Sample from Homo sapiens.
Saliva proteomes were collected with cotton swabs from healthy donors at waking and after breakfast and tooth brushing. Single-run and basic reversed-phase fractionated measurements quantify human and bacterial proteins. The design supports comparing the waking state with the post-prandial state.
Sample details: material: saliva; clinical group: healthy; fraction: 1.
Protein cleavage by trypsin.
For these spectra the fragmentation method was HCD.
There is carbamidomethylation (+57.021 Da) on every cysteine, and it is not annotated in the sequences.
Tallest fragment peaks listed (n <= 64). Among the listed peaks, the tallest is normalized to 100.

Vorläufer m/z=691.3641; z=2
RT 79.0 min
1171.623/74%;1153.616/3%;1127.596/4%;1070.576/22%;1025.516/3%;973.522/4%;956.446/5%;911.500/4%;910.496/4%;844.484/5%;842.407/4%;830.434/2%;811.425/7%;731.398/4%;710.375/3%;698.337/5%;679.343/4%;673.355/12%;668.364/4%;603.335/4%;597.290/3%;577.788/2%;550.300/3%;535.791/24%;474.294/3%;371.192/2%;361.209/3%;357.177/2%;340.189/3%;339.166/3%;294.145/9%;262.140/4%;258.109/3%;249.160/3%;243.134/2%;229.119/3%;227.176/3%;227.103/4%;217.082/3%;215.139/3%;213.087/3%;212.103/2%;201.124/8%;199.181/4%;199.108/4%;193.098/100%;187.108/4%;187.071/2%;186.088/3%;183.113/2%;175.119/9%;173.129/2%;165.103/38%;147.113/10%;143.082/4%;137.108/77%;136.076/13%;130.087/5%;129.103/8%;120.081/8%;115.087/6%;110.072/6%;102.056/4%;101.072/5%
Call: [+42.0106]-PATPEIQEIVDK
Posterior probability: 99%
Not ruled out: none
Mass error: -0.0 ppm; Protein: Cystatin-A (CSTA, P01040); Measured neutral mass: 1380.714 Da; Order not fixed by the main ion series: P1-A2
Fragment annotation:
147.113  y1 +K
262.140  y2 +D
361.209  y3 +V
474.294  y4 +I
603.335  y5 +E
731.398  y6 +Q
844.484  y7 +I
973.522  y8 +E
1070.576  y9 +P
535.791  y9²⁺
1171.623  y10 +T
129.103  y1-H2O
130.087  y1-NH3
1153.616  y10-H2O
193.098  b2-H2O
294.145  b3-H2O
183.113  a2
199.108  TP internal
215.139  EI-CO internal
227.103  PE internal
243.134  EI internal
258.109  QE internal
340.189  PEI internal
371.192  EIQ internal
597.290  PEIQE internal
710.375  PEIQEI internal
101.072  Q immonium
102.056  E immonium